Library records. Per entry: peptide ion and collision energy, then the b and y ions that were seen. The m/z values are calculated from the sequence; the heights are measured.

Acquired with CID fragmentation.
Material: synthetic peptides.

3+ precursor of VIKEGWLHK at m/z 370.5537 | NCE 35
147.113 4 y1
213.160 12 b2
284.172 3 y2
292.171 1 y4^2
320.682 11 y5^2
357.203 4 b6^2
385.203 2 y6^2
397.256 6 y3
449.251 77 y7^2
470.297 4 b4
482.274 5 b8^2
505.793 100 y8^2
640.357 1 y5
769.399 6 y6

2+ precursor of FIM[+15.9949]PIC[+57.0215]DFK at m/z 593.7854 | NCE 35
261.160 10 b2
294.181 9 y2
390.191 2 y6^2
408.195 45 b3
409.208 10 y3
463.709 46 y7^2
520.251 7 y8^2
569.239 5 y4
618.332 2 b5
682.323 1 y5
778.363 2 b6
779.376 100 y6
893.390 9 b7
926.411 45 y7
1040.458 2 b8

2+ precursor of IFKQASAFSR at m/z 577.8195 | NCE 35
175.119 3 y1
261.160 7 b2
262.151 5 y2
284.148 2 y5^2
319.666 1 y6^2
373.713 2 b7^2
389.255 8 b3
409.219 8 y3
447.248 86 b8^2
480.257 11 y4
490.764 8 b9^2
517.313 27 b4
521.277 47 y9^2
567.289 18 y5
588.350 4 b5
638.326 57 y6
675.382 3 b6
746.420 4 b7
766.384 100 y7
893.488 4 b8
894.479 27 y8
980.520 5 b9
1041.548 2 y9

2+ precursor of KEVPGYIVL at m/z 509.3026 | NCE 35
231.170 12 y2
344.254 4 y3
357.213 50 b3
394.221 16 b7^2
443.755 100 b8^2
454.266 2 b4
564.339 2 y5
661.392 50 y6
674.351 8 b6
760.460 1 y7
787.435 39 b7
886.503 25 b8
889.503 6 y8

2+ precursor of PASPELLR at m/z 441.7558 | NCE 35
169.097 32 b2
175.119 3 y1
256.129 32 b3
288.203 4 y2
314.195 11 y5^2
357.711 14 y6^2
401.287 10 y3
482.225 2 b5
530.330 6 y4
595.309 1 b6
627.382 77 y5
708.393 2 b7
714.414 100 y6
785.452 22 y7

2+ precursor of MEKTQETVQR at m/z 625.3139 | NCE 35
261.090 5 b2
303.178 8 y2
389.185 25 b3
402.246 7 y3
490.233 3 b4
495.272 67 y8^2
503.294 38 y4
538.258 3 b9^2
559.794 10 y9^2
632.336 25 y5
747.334 7 b6
760.395 30 y6
848.382 7 b7
861.442 100 y7
989.537 25 y8
1075.509 5 b9
1118.580 8 y9

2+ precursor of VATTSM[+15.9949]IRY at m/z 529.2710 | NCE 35
171.113 14 b2
182.081 12 y1
272.160 19 b3
299.655 7 y4^2
338.182 43 y2
343.171 5 y5^2
373.208 7 b4
438.734 90 b8^2
444.218 100 y7^2
451.266 38 y3
460.240 7 b5
479.737 31 y8^2
598.302 19 y4
607.276 17 b6
685.334 50 y5
720.360 17 b7
786.381 38 y6
876.461 31 b8
887.429 88 y7
958.466 7 y8

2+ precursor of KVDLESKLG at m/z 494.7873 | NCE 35
189.123 31 y2
228.171 17 b2
228.644 7 b4^2
267.150 2 y5^2
317.218 12 y3
323.692 5 y6^2
343.198 29 b3
381.206 7 y7^2
400.729 10 b7^2
404.250 48 y4
430.740 14 y8^2
456.282 12 b4
457.271 95 b8^2
533.293 21 y5
585.324 36 b5
646.377 36 y6
672.356 74 b6
761.404 88 y7
800.451 100 b7
860.472 67 y8